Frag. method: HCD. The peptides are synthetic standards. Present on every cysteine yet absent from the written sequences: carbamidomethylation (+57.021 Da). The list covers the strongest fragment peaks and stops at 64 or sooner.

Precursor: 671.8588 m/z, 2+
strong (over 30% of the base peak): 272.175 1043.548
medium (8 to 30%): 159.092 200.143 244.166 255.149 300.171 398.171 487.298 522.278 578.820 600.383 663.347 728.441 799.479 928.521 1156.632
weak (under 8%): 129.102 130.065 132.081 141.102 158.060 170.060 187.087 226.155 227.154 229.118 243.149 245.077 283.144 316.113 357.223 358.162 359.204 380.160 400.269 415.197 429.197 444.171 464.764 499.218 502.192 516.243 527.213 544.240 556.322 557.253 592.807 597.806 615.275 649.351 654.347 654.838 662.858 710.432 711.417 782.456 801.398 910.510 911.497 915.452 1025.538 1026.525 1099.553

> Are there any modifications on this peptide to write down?
None to report.

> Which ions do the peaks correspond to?
244.166,y2 +PK
400.269,y3 +R
487.298,y4 +S
600.383,y5 +L
728.441,y6 +Q
799.479,y7 +A
928.521,y8 +E
464.764,y8 2+
1043.548,y9 +D
522.278,y9 2+
1156.632,y10 +I
578.820,y10 2+
300.171,b2 +WI
415.197,b3 +D
544.240,b4 +E
615.275,b5 +A
1099.553,b9
129.102,y1-H2O
226.155,y2-H2O
710.432,y6-H2O
711.417,y6-NH3
782.456,y7-NH3
910.510,y8-H2O
911.497,y8-NH3
1025.538,y9-H2O
1026.525,y9-NH3
272.175,a2
516.243,a4
662.858,prec-H2O 2+
663.347,prec-NH3 2+
229.118,internal ID
245.077,internal DE
316.113,internal DEA
357.223,internal LSR
358.162,internal IDE
429.197,internal IDEA
444.171,internal DEAQ
159.092,immonium W

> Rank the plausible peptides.
WIDEAQLSRPK
Match probability: 0.99
Competing matches: -

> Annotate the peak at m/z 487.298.
Peak m/z 487.298 -> y4: the last 4 residues (SRPK), charge 1+.

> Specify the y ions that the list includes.
y2, y3, y4, y5, y6, y7, y8, y9 and y10.

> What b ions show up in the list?
b2, b3, b4, b5 and b9.

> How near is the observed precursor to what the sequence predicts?
The calculated m/z comes out at 671.8593, for an error of -0.8 ppm.